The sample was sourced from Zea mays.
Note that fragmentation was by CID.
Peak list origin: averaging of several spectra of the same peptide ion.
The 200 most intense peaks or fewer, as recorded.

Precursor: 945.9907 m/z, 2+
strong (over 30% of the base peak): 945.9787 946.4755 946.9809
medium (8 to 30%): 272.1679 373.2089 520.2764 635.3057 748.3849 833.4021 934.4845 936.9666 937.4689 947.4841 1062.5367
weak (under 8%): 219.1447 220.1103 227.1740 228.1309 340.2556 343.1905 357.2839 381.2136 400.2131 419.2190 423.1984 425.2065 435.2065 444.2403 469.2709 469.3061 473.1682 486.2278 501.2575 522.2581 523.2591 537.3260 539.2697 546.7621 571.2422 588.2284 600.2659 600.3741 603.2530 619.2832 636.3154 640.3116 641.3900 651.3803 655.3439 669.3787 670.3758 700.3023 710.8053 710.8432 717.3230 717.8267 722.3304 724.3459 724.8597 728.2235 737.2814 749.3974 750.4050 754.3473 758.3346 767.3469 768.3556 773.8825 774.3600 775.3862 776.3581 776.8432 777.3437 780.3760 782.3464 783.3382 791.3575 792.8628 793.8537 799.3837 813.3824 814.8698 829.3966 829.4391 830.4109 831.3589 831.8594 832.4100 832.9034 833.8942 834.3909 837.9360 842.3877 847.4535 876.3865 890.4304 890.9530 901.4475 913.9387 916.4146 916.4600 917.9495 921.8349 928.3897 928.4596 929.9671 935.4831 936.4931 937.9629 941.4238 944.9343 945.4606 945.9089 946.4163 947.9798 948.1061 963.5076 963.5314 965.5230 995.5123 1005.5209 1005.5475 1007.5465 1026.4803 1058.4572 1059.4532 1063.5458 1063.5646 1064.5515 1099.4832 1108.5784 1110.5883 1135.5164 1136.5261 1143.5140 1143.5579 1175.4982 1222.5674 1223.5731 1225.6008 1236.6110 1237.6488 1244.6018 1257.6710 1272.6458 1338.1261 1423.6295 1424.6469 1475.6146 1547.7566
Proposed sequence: ILLQSNC(cam)GASVLDFTPR
Estimated probability: 99%
Elemental formula: C82H135N23O26S
Calculated monoisotopic mass: 1889.9669 Da
Annotation: 227.1740 -> b2, 272.1679 -> y2, 340.2556 -> b3, 373.2089 -> y3, 520.2764 -> y4, 537.3260 -> b5-18, 603.2530 -> y11-17^2, 635.3057 -> y5, 636.3154 -> y5 M+1, 641.3900 -> a6, 651.3803 -> b6-18, 669.3787 -> b6, 748.3849 -> y6, 749.3974 -> y6 M+1, 750.4050 -> y6 M+2, 767.3469 -> y14-18^2, 776.3581 -> y14^2, 829.4391 -> b7, 830.4109 -> y7-17, 832.9034 -> y15^2, 833.4021 -> y15^2 M+1, 833.8942 -> y15^2 M+2, 834.3909 -> y15^2 M+3, 847.4535 -> y7, 916.4600 -> y8-18, 934.4845 -> y8, 935.4831 -> y8 M+1, 936.4931 -> y8 M+2, 936.9666 -> precursor-18^2, 937.4689 -> precursor-18^2 M+1, 937.9629 -> precursor-18^2 M+2, 945.9787 -> precursor^2, 946.4755 -> precursor^2 M+1, 946.9809 -> precursor^2 M+2, 947.4841 -> precursor^2 M+3, 1005.5475 -> y9, 1026.4803 -> b10-18, 1062.5367 -> y10, 1063.5458 -> y10 M+1, 1143.5579 -> b11, 1222.5674 -> y11, 1423.6295 -> y13, 1424.6469 -> y13 M+1